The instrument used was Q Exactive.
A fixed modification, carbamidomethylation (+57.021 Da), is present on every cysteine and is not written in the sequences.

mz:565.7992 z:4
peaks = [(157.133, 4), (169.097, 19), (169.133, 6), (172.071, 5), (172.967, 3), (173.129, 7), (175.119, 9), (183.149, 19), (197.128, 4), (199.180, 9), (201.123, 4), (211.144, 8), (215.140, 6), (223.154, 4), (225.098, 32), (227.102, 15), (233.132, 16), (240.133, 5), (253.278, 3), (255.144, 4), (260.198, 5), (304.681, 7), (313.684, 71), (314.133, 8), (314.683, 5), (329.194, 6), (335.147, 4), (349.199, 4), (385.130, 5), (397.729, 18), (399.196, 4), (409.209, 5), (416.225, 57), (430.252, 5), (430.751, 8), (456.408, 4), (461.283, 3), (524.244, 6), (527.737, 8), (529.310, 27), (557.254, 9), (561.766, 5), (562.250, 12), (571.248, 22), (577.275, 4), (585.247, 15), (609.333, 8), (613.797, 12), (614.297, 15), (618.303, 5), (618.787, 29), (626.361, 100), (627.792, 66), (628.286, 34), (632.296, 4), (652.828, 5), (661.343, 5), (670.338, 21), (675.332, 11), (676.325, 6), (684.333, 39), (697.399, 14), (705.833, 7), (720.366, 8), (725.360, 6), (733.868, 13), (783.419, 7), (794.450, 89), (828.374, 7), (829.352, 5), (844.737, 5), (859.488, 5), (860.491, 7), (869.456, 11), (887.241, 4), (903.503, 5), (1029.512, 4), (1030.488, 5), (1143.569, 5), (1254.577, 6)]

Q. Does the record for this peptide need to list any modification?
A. Negative.

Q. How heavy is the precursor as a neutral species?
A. M = (m/z − 1.00728) × 4 = 2259.168 Da.

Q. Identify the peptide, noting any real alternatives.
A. SHCTVKDPESLLVPAPLSGPR
Match confidence: 0.99

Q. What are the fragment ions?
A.
* 175.119 = y1
* 329.194 = y3
* 416.225 = y4
* 529.310 = y5
* 626.361 = y6
* 313.684 = y6(2+)
* 697.399 = y7
* 349.199 = y7(2+)
* 794.450 = y8
* 397.729 = y8(2+)
* 225.098 = b2
* 385.130 = b3
* 585.247 = b5
* 828.374 = b7
* 527.737 = b9(2+)
* 571.248 = b10(2+)
* 1254.577 = b11
* 627.792 = b11(2+)
* 684.333 = b12(2+)
* 733.868 = b13(2+)
* 255.144 = y2-NH3
* 399.196 = y4-NH3
* 609.333 = y6-NH3
* 304.681 = y6-H2O(2+)
* 562.250 = b10-H2O(2+)
* 618.787 = b11-H2O(2+)
* 675.332 = b12-H2O(2+)
* 725.360 = b13-NH3(2+)
* 557.254 = a5
* 169.097 = int. PA
* 169.133 = int. VP-CO
* 173.129 = int. TV-CO
* 183.149 = int. PL-CO
* 197.128 = int. VP
* 201.123 = int. TV
* 211.144 = int. PL
* 227.102 = int. PE
* 314.133 = int. PES
* 628.286 = b11(2+)+i

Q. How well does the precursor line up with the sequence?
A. Against the calculated m/z of 565.7993, the error is -0.2 ppm.

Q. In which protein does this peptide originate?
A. Nonsense-mediated mRNA decay factor SMG8 (SMG8, Q8ND04), residues 357 to 377.

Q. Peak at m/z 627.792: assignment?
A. At m/z 627.792: b11(2+), corresponding to the first 11 residues (SHCTVKDPESL), charge 2+.